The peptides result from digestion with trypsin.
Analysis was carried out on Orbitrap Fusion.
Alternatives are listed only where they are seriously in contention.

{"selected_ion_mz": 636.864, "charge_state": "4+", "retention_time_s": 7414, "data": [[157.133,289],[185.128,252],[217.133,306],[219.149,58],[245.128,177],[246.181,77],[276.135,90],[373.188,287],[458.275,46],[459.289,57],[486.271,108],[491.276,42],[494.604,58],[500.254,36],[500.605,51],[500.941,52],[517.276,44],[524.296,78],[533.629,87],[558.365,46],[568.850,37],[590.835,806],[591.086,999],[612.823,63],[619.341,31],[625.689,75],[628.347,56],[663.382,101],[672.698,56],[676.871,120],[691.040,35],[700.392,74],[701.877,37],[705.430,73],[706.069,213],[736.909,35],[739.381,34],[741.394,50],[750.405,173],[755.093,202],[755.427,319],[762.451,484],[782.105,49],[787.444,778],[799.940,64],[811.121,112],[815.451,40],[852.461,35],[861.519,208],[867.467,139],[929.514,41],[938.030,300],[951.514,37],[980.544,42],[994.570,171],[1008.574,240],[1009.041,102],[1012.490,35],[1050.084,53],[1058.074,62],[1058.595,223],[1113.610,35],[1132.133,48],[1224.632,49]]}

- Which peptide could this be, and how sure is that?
  IAPFQLPIRENEKFVGFVNVVK (high)

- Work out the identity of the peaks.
  157.133 is a_2, 185.128 is b_2, 217.133 is internal-PF-CO, 245.128 is internal-PF, 246.181 is y_2, 276.135 is internal-FQ, 373.188 is internal-PFQ, 459.289 is y_4, 486.271 is internal-PFQL, 558.365 is y_5, 568.850 is y_10^2+, 590.835 is y_20^4+, 591.086 is y_20^4+ M+1, 625.689 is y_16^3+, 663.382 is y_17^3+, 705.430 is y_6, 706.069 is y_18^3+, 755.093 is y_19^3+, 755.427 is y_19^3+ M+1, 762.451 is y_7, 787.444 is y_20^3+, 811.121 is y_21^3+, 861.519 is y_8, 929.514 is y_16-NH3^2+, 938.030 is y_16^2+, 994.570 is y_17^2+, 1050.084 is y_18-NH3^2+, 1058.595 is y_18^2+, 1132.133 is y_19^2+